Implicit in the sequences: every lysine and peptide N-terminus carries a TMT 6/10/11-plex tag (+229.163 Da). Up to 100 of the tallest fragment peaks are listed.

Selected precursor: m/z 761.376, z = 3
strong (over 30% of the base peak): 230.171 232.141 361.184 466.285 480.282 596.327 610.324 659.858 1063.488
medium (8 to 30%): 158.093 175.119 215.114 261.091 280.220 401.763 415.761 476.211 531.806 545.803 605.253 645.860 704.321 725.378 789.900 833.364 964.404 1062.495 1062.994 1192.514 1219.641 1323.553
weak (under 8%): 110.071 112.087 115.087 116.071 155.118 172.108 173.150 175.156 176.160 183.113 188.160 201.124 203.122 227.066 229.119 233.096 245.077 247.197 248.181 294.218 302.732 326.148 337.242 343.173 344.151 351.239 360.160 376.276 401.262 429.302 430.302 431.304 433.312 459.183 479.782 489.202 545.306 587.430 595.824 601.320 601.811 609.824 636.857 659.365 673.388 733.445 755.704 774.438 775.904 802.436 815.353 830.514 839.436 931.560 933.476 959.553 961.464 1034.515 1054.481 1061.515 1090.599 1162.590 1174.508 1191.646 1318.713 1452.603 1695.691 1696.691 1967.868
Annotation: y1 (175.12), y2 (232.14), y3 (361.18), y4 (476.21), y5 (605.25), y6 (704.32), y7 (833.36), y8 (964.40), y10 (1192.51), y11 (1323.55), y12 (1452.60), y14 (1695.69), b1 (587.43), b1²⁺ (294.22), b2²⁺ (351.24), b3 (830.51), b3²⁺ (415.76), b4 (959.55), b4²⁺ (480.28), b5 (1090.60), b5²⁺ (545.80), b6 (1219.64), b6²⁺ (610.32), b7 (1318.71), b7²⁺ (659.86), b8²⁺ (725.38), b9²⁺ (789.90), b10²⁺ (839.44), b12²⁺ (961.46), y1-NH3 (158.09), y2-NH3 (215.11), y3-H2O (343.17), y4-NH3 (459.18), y7-H2O (815.35), y10-H2O (1174.51), b6-H2O²⁺ (601.32), b6-NH3²⁺ (601.81), a4 (931.56), a6 (1191.65), precursor-NH3³⁺ (755.70), int EV-CO (201.12), int ED-H2O (227.07), int EV (229.12), int EM-CO (233.10), int ED (245.08), int EM (261.09), int MEV (360.16), int EMEV (489.20), R-NH3 immonium (112.09), intact tag (230.17), y14 M+1 (1696.69)
Leading candidate: KNEEMEVMEVEDEGR, 99%
Modifications: only the fixed ones
Elemental formula: C88[13C]8H158N22[15N]2O35S2
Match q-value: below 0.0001
Species: Homo sapiens
Order not fixed by the main ion series: none

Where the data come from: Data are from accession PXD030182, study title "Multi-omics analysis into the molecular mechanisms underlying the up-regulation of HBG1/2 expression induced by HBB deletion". Sample origin: Homo sapiens. The study asks how homozygous knockout of HBB in the human erythroid progenitor cell line HUDEP2 leads to up-regulation of HBG1/2 (fetal globin). Wild-type and HBB-knockout cells (three biological replicates each) were compared by ATAC-seq, RNA-seq, TMT-labelled proteomics and TiO2-enriched phosphoproteomics. The protease used was trypsin. For these measurements the instrument was LTQ Orbitrap and fragmentation was done by HCD.